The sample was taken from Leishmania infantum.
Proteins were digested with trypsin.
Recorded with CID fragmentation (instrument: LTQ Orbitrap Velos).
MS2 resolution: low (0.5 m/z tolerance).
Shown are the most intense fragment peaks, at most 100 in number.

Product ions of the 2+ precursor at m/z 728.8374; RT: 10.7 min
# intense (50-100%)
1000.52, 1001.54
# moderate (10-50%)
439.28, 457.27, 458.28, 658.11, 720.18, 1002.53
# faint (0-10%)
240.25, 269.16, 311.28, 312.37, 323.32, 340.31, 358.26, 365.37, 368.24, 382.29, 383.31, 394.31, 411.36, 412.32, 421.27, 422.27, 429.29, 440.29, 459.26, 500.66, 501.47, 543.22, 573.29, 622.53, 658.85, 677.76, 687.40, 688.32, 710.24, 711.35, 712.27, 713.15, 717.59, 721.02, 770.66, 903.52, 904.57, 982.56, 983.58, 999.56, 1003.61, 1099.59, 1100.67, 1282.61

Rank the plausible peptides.
AAAGSVPSENDPADR (prob. 0.99)

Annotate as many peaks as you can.
439.28 -> b6-H2O+, 457.27 -> b6+, 458.28 -> y4+, 459.26 -> y4+ 13C, 573.29 -> y5+, 622.53 -> y12++, 658.11 -> y13++, 687.40 -> y6+, 720.18 -> p-H2O++, 903.52 -> y8+, 904.57 -> y8+ 13C, 999.56 -> b11+, 1000.52 -> y9+, 1001.54 -> y9+ 13C, 1099.59 -> y10+, 1282.61 -> b14+

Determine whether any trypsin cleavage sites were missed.
None.